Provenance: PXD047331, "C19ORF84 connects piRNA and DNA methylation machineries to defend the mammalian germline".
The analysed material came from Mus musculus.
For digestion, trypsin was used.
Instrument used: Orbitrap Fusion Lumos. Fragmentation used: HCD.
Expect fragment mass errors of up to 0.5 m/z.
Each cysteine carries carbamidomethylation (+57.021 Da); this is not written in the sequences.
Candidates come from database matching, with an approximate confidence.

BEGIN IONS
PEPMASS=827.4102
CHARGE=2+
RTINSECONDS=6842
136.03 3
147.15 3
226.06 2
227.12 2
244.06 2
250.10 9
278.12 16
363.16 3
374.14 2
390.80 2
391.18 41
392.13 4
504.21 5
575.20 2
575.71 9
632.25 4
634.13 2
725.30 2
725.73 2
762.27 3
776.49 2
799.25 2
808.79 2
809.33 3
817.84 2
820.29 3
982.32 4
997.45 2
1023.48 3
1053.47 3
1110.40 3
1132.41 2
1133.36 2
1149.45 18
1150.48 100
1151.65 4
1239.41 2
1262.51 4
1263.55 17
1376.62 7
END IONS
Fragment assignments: 762.27 y6; 982.32 y8 +GY; 1053.47 y9 +A; 1150.48 y10 +P; 575.71 y10++; 1263.55 y11 +L; 632.25 y11++; 1376.62 y12 +L; 278.12 b2 +NY; 391.18 b3 +L; 504.21 b4 +L; 1132.41 y10-H2O; 374.14 b3-NH3; 250.10 a2; 363.16 a3; 136.03 imm Y; 392.13 b3 isotope; 1151.65 y10 isotope
Peptide candidates: {"NYLLPAGYSLEEQ[Deamidated]R": 0.85}
PTMs: deamidation on Q13
Calculated mass: 1652.8046 Da
Mass error: +0.8 ppm
Share of listed intensity explained: 78%
Bond coverage: 6 of 13
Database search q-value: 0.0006
Measured neutral mass: 1652.806 Da